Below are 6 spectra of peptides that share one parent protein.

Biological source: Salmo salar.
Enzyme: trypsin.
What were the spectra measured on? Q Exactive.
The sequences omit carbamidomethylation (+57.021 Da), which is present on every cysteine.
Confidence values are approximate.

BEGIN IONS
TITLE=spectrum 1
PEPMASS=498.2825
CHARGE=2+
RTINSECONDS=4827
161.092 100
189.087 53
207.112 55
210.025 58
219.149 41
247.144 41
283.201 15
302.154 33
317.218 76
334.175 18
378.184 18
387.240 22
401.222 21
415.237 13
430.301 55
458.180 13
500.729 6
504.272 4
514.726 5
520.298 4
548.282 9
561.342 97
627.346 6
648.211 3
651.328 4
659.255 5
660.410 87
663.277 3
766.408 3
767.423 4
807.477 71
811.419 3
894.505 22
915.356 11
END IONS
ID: TSFVMIGIK
P(correct): 99%
Next best: none close
Peak identities: y3 317.218 | y4 430.301 | y5 561.342 | y6 660.410 | y7 807.477 | y8 894.505 | b2 189.087 | a2 161.092 | int(FV-CO) 219.149 | int(FV) 247.144 | int(MIG) 302.154 | int(SFV) 334.175 | int(FVM) 378.184 | int(VMIG) 401.222 | int(MIGI) 415.237

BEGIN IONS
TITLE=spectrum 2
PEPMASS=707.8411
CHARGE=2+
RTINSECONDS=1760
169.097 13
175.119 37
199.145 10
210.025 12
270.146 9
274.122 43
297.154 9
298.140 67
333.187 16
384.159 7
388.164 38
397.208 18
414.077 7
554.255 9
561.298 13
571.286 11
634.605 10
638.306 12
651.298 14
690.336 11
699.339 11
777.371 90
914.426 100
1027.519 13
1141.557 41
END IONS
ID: ICNLHSEVESAR
P(correct): 99%
Next best: none close
Peak identities: y1 175.119 | y3 333.187 | y5 561.298 | y6 690.336 | y7 777.371 | y8 914.426 | y9 1027.519 | y10 1141.557 | y10²⁺ 571.286 | y11²⁺ 651.298 | b2 274.122 | b3 388.164 | b5 638.306

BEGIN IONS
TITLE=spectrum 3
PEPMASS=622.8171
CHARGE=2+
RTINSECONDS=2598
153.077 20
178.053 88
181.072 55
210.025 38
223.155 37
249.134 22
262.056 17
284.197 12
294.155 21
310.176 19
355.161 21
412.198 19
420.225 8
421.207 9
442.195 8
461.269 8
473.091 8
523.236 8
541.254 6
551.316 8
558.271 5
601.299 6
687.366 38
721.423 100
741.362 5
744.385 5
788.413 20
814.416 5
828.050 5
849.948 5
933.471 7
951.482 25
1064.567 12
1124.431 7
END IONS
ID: [+43.0058]-HIYTPEQSVK
P(correct): 90%
Next best: none close
Peak identities: y4 461.269 | y6 687.366 | y7 788.413 | y8 951.482 | y9 1064.567 | b1 181.072 | b2 294.155 | b4 558.271 | y8-H2O 933.471 | b9-NH3²⁺ 541.254 | a1 153.077 | int(PEQ) 355.161 | int(PEQS) 442.195

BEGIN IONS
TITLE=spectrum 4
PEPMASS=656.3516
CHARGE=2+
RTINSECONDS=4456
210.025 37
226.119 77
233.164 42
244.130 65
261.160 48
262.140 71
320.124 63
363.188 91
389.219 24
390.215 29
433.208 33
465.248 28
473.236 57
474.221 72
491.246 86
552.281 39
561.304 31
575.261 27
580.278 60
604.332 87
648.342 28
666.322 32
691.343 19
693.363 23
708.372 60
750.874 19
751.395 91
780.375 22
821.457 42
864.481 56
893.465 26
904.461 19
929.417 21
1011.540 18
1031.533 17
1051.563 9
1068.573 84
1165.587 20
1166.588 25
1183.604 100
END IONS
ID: KN[+0.9840]GFLFIQTDK
P(correct): 99%
Next best: none close
Peak identities: y2 262.140 | y3 363.188 | y4 491.246 | y5 604.332 | y6 751.395 | y7 864.481 | y8 1011.540 | y9 1068.573 | y10 1183.604 | b2 244.130 | b5 561.304 | b6 708.372 | b7 821.457 | b10 1165.587 | y4-H2O 473.236 | y4-NH3 474.221 | b2-H2O 226.119 | b6-NH3 691.343 | int(FL-CO) 233.164 | int(FL) 261.160 | int(N[+0.9840]GF) 320.124 | int(FIQ) 389.219 | int(N[+0.9840]GFL) 433.208 | int(GFLF) 465.248 | b10 isotope 1166.588

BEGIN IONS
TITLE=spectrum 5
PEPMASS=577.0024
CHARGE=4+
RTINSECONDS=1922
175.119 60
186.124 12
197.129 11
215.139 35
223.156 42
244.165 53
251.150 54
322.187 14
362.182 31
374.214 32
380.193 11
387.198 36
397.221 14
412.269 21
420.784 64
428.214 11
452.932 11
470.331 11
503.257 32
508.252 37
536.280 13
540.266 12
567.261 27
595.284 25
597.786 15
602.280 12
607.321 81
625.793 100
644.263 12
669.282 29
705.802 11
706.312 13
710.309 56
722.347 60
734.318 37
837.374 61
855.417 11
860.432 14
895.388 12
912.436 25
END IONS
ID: HIEQSDQGCGGGGGKDN[+0.9840]ADVFR
P(correct): 99%
Next best: none close
Peak identities: y1 175.119 | y2 322.187 | y4 536.280 | y5 607.321 | y6 722.347 | y7 837.374 | y10²⁺ 540.266 | y13²⁺ 625.793 | y14²⁺ 705.802 | y15²⁺ 734.318 | b2 251.150 | b3 380.193 | b4 508.252 | b5 595.284 | b6 710.309 | b8 895.388 | b3-H2O 362.182 | a2 223.156 | int(GK) 186.124

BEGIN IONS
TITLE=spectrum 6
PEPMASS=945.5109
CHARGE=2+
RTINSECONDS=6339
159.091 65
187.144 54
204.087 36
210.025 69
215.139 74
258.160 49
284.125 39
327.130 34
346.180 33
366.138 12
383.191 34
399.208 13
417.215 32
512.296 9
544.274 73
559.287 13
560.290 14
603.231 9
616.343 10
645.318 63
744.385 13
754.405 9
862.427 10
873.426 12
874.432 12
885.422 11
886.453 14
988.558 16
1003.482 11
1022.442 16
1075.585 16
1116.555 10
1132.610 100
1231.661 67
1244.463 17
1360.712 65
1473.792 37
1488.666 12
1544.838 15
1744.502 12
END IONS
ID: TLMALEVGSHTLTFTLR
P(correct): 99%
Next best: none close
Peak identities: y8 988.558 | y9 1075.585 | y10 1132.610 | y11 1231.661 | y11²⁺ 616.343 | y12 1360.712 | y13 1473.792 | y14 1544.838 | b2 215.139 | b3 346.180 | b4 417.215 | b4-H2O 399.208 | b5-H2O 512.296 | a2 187.144

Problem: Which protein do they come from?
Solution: Complement C5 isoform X1 (c5, A0A1S3PRG9).